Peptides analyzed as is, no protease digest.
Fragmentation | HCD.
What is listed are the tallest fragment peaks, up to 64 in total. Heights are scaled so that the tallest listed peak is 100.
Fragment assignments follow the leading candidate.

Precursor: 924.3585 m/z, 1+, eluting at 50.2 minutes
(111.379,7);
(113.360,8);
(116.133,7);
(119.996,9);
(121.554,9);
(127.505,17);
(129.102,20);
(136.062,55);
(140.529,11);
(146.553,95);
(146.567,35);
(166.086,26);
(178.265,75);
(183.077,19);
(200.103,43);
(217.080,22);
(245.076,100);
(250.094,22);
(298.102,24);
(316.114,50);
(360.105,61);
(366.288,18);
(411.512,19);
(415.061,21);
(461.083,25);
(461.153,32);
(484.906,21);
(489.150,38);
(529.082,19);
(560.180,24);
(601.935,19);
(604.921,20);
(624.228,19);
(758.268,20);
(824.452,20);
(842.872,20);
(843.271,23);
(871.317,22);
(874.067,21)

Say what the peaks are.
166.086 = y1 +F, 245.076 = b2 +DE, 360.105 = b3 +D, 489.150 = b4 +E, 560.180 = b5 +A, 217.080 = a2, 461.153 = a4, 298.102 = internal DEA-H2O, 316.114 = internal DEA

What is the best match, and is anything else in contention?
DEDEAQAF, probability 98%

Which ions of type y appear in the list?
y1.